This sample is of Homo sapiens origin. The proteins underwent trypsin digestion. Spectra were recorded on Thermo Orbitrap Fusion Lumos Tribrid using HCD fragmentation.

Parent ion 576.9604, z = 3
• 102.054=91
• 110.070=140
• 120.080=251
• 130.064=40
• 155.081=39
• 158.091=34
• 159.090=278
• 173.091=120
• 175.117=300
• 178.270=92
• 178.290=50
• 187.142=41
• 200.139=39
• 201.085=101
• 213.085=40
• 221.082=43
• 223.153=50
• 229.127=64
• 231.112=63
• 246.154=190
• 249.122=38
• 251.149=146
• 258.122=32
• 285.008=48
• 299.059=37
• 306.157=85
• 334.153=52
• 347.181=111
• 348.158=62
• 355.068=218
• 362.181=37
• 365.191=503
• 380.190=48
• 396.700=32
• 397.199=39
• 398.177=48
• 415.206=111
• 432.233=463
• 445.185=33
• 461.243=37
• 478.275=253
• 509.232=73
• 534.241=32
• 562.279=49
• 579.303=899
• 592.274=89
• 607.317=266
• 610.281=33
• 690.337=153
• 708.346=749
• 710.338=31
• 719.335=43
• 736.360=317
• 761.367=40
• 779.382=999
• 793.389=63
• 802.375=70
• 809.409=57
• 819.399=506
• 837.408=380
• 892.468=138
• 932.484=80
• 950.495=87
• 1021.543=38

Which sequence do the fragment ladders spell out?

Neutral precursor mass: 1727.859 Da, from m/z 576.9604 at charge 3+.

y ladder as read from the C-terminus, with water plus a proton (19.018) as the base:
y1 175.117: +156.099 = R
y2 246.154: +71.037 = A
y3 432.233: +186.079 = W
y4 579.303: +147.070 = F
y5 708.346: +129.043 = E
y6 779.382: +71.036 = A
y7 892.468: +113.086 = L/I
Gap from the last y ion to MH+: 836.40 = a gap (residues unknown)

b series, N-terminal residue first, counted from a proton (1.007):
b? 365.191: +364.184 = a gap (residues unknown)
b? 478.275: +113.084 = L/I
b? 607.317: +129.042 = E
b? 736.360: +129.043 = E
b? 837.408: +101.048 = T
b? 950.495: +113.087 = L/I
b? 1021.543: +71.048 = A

The steps fix <gap 364.184>LEETLAEFWAR, where a mass stands for residues that they leave open. Read L as L or I.

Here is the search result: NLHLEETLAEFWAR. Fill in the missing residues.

The gap of 364.184 is NLH, calculated 364.186.
Calculated mass 1727.863 Da; observed 1727.859 Da.

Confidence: 99%
Interpreted peaks: 175.117 is y1 +R | 246.154 is y2 +A | 432.233 is y3 +W | 579.303 is y4 +F | 708.346 is y5 +E | 779.382 is y6 +A | 892.468 is y7 +L | 365.191 is b3 +NLH | 478.275 is b4 +L | 607.317 is b5 +E | 736.360 is b6 +E | 837.408 is b7 +T | 950.495 is b8 +L | 1021.543 is b9 +A | 158.091 is y1-NH3 | 229.127 is y2-NH3 | 415.206 is y3-NH3 | 562.279 is y4-NH3 | 690.337 is y5-H2O | 761.367 is y6-H2O | 347.181 is b3-H2O | 461.243 is b4-NH3 | 719.335 is b6-NH3 | 819.399 is b7-H2O | 932.484 is b8-H2O | 200.139 is a2 | 809.409 is a7 | 173.091 is int(AE-CO) | 201.085 is int(AE) | 223.153 is int(LH-CO) | 251.149 is int(LH) | 258.122 is int(WA) | 306.157 is int(FW-CO) | 334.153 is int(FW) | 362.181 is int(HLE-H2O) | 380.190 is int(HLE) | 509.232 is int(HLEE) | 102.054 is immonium E | 110.070 is immonium H | 120.080 is immonium F | 159.090 is immonium W